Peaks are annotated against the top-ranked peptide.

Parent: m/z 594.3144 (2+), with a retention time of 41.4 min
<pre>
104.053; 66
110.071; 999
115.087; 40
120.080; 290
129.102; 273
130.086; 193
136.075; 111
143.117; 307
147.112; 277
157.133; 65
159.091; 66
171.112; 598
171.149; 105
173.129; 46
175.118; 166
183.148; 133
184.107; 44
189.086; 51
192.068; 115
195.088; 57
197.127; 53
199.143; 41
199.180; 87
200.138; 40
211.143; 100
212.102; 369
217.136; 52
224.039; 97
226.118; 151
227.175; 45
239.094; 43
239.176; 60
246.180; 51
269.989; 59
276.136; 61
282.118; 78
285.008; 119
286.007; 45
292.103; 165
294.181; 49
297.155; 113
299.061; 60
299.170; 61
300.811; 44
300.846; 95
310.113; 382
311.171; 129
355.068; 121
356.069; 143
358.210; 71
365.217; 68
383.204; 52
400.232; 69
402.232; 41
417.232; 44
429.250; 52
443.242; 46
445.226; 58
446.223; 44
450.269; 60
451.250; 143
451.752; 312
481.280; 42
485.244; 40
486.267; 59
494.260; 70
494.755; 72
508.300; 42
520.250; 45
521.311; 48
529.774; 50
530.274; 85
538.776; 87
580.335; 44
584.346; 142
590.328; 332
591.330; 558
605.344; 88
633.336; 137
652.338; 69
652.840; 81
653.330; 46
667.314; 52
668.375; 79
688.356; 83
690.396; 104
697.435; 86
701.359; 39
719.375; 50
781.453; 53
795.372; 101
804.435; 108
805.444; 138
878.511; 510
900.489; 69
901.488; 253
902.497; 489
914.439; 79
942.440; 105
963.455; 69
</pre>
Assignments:
m/z 110.071: imm H
m/z 878.511: y8
m/z 310.113: b3
m/z 120.080: imm F
m/z 147.112: y1
m/z 129.102: y1-H2O
m/z 130.086: y1-NH3
m/z 292.103: b3-H2O
m/z 633.336: int. PLFAGF
m/z 942.440: b9
m/z 795.372: b8
m/z 668.375: y6
m/z 282.118: a3
m/z 358.210: int. PLF
m/z 276.136: int. FAG
m/z 450.269: y4
m/z 486.267: int. PLFAG
m/z 781.453: y7
m/z 429.250: int. PLFA
m/z 667.314: b6
m/z 246.180: y2
m/z 521.311: y5
m/z 520.250: b5
Plausible peptides:
1. DGHPLFAGFVK [99%]
Calculated mass: 1186.6135 Da
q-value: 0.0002
Observed mass: 1186.614 Da
Order taken from the database: D1-H3

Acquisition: The digesting enzyme was trypsin. Mass spectrometer used: Q Exactive HF.